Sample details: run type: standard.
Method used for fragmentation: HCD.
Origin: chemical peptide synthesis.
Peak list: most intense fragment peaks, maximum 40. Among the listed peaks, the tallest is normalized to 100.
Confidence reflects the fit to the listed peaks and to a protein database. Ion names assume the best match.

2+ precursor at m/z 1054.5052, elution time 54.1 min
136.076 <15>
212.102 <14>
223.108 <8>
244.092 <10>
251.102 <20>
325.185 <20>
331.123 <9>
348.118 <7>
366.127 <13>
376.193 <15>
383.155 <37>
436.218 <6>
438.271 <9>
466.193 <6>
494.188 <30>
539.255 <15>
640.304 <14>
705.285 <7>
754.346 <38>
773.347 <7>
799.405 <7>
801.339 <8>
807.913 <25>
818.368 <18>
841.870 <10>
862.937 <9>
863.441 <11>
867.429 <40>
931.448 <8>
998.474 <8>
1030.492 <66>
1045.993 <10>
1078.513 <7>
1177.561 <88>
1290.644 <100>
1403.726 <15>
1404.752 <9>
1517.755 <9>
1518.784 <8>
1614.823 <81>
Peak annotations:
- y10, 1290.644
- y9, 1177.561
- y13, 1614.823
- y8, 1030.492
- y7, 867.429
- y6, 754.346
- b4, 494.188
- y13²⁺, 807.913
- b2, 251.102
- PNI internal, 325.185
- b7, 818.368
- y11, 1403.726
- y4, 539.255
- immonium Y, 136.076
- y3, 376.193
- y5, 640.304
- PN internal, 212.102
- b3, 366.127
- y14-H2O²⁺ isotope, 863.441
- p-NH3²⁺, 1045.993
- DQ internal, 244.092
- SDQ internal, 331.123
- y14-H2O²⁺, 862.937
- PNIL internal, 438.271
- a2, 223.108
- b7-NH3, 801.339
- b8, 931.448
- b6, 705.285
- b9, 1078.513
- y13-NH3²⁺, 799.405
- b3-H2O, 348.118
- a4, 466.193
Potential peptides:
1. YSDQPNILFYLNTYSNR (prob. 99%)
Modified residues: none; Chemical formula: C96H138N24O30; Monoisotopic mass: 2107.0011 Da; Mass error: -2.5 ppm; Backbone bonds with an ion: 12 of 16; Precursor neutral mass: 2106.996 Da